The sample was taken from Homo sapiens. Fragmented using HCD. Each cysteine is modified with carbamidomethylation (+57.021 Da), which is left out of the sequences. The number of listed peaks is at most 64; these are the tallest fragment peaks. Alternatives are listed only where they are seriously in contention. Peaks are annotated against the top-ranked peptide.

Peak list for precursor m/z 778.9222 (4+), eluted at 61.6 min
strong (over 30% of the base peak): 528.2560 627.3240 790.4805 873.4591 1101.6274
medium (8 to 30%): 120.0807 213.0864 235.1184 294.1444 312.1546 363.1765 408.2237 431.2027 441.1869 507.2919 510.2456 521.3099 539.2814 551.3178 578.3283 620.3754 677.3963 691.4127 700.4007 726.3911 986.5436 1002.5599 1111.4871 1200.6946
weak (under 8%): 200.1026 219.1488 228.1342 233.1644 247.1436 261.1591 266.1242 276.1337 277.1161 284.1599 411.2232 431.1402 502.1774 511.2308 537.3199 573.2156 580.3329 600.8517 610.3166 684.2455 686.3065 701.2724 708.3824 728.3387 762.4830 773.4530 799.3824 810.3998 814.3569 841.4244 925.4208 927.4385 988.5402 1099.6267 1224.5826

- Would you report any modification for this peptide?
  Nope.

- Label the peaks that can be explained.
  m/z 120.08: immonium F
m/z 200.10: int QA
m/z 213.09: int PD
m/z 219.15: int FV-CO
m/z 228.13: int VQ
m/z 233.16: int IF-CO
m/z 235.12: int PH
m/z 247.14: int FV
m/z 261.16: int IF
m/z 266.12: int HQ
m/z 276.13: y2-H2O
m/z 277.12: y2-NH3
m/z 294.14: y2
m/z 312.15: int VPD
m/z 363.18: int PHQ
m/z 408.22: int PPNV
m/z 411.22: int VPDV
m/z 431.14: int EDAD
m/z 431.20: y3
m/z 507.29: int PPNVV
m/z 510.25: y4-H2O
m/z 511.23: y4-NH3
m/z 521.31: b5
m/z 528.26: y4
m/z 539.28: int PDVVQ
m/z 578.33: int PPNVVA
m/z 610.32: int PDVVQA
m/z 620.38: b6
m/z 627.32: y5
m/z 691.41: b7
m/z 726.39: y6
m/z 762.48: a8
m/z 773.45: b8-NH3
m/z 790.48: b8
m/z 873.46: y7
m/z 986.54: y8
m/z 1002.56: b10
m/z 1099.63: y9
m/z 1101.63: b11
m/z 1200.69: b12

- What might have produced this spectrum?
  LPPNVVAVPDVVQAAEDADILIFVVPHQF
Probability correct: 99%

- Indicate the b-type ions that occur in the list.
  b5, b6, b7, b8, b10, b11 and b12.